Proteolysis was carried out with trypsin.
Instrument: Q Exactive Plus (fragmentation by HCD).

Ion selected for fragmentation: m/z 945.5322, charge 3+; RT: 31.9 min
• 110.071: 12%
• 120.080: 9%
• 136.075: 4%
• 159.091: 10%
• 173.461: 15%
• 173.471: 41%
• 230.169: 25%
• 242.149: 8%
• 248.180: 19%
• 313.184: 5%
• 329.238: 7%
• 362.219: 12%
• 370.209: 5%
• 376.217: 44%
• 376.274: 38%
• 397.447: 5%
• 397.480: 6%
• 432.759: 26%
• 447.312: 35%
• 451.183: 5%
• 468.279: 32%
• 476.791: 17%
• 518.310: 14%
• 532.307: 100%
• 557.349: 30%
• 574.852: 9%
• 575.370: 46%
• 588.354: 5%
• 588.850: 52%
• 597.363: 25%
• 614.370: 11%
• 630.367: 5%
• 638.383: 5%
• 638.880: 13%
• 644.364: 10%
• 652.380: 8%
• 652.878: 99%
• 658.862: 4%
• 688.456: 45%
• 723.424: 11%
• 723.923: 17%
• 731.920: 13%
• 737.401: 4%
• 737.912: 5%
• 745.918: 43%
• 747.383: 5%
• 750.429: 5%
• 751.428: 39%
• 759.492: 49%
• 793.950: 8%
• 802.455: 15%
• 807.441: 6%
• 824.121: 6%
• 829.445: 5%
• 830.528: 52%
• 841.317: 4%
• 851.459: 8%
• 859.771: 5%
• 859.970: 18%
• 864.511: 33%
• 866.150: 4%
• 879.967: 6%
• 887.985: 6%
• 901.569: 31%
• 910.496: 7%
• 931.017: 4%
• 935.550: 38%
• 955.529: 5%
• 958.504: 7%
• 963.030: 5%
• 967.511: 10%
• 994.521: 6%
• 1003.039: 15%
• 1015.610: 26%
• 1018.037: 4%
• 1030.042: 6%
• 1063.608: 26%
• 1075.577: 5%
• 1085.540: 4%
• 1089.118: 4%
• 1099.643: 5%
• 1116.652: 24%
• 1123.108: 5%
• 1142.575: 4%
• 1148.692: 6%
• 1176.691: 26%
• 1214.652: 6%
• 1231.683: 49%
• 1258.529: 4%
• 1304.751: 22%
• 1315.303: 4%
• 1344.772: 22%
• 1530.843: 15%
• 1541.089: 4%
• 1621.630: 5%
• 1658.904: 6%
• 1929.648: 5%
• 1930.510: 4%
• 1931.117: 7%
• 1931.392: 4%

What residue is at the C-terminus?
K (lysine).

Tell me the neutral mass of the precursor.
(m/z − 1.00728) × 3 = 2833.575 Da.

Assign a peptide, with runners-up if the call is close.
(tmt)-VLN(deam)GHLAQLQWIDTNAAALQAK(tmt)
Conf.: 0.98
Runners-up: none in contention

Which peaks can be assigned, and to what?
b8(2+) (532.307), b10(2+) (652.878), y6 (830.528), b9(2+) (588.850), y5 (759.492), y10 (1231.683), y3 (575.370), y4 (688.456), b5(2+) (376.217), b11(2+) (745.918), b5 (751.428), y1 (376.274), b7 (935.550), y2 (447.312), b6 (864.511), b7(2+) (468.279), y7 (901.569), b3 (557.349), b6(2+) (432.759), y8 (1015.610), b8 (1063.608), b9 (1176.691), tag ion (230.169), y9 (1116.652), b10 (1304.751), y11 (1344.772), b13(2+) (859.970), b12(2+) (802.455), y12 (1530.843), b16(2+) (1003.039), imm H (110.071), b4 (614.370), imm W (159.091), b15(2+) (967.511), b10-NH3(2+) (644.364), internal QL (242.149), b12-NH3(2+) (793.950), b13-NH3(2+) (851.459), b15-H2O(2+) (958.504), b14(2+) (910.496), b1 (329.238), y13 (1658.904), b17-NH3(2+) (1030.042), b16-NH3(2+) (994.521), y10-NH3 (1214.652), a9 (1148.692), internal QLQ (370.209), internal LAQ (313.184), b11-NH3(2+) (737.401)